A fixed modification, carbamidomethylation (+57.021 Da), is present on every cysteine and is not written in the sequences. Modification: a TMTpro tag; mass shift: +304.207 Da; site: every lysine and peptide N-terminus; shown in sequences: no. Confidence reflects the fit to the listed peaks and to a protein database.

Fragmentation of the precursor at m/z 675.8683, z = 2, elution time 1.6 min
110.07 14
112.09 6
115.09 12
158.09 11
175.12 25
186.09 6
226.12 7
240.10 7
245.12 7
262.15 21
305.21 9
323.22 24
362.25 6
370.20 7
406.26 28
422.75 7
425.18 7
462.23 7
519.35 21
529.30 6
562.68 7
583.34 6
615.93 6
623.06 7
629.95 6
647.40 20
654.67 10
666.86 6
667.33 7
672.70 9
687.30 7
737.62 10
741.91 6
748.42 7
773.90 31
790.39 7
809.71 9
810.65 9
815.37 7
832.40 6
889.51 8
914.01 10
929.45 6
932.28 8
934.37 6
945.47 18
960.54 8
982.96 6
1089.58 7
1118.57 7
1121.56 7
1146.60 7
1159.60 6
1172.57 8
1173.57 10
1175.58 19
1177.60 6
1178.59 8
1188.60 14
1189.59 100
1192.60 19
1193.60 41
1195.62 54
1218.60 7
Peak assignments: 112.09 -> immonium R-NH3 | 158.09 -> y1-NH3 | 175.12 -> y1 | 245.12 -> y2-NH3 | 262.15 -> y2 | 305.21 -> whole tag | 406.26 -> b1 | 462.23 -> y4 | 519.35 -> b2 | 647.40 -> b3 | 666.86 -> precursor-H2O^2 | 687.30 -> y6-NH3 | 889.51 -> b5 | 945.47 -> y8 | 960.54 -> b6 | 1089.58 -> b7 | 1159.60 -> b8-NH3
Proposed peptide: TLQQNAESR
Confidence: 99%
Modifications: only the fixed ones; Molecular formula: C49[13C]7H96N16[15N]2O20; Calculated monoisotopic mass: 1349.7224 Da; Explained intensity: 26%; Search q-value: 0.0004; From protein: BAG family molecular chaperone regulator 2 (BAG2, O95816); Observed mass: 1349.722 Da

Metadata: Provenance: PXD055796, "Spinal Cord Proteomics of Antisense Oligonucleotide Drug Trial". Sample origin: Homo sapiens. Sample details: run type: fraction series; material: spinal cord tissue; extract: high-pH reversed-phase peptide fraction; fraction: 55. Peptides were generated by digestion with trypsin. Acquired on Orbitrap Astral with HCD.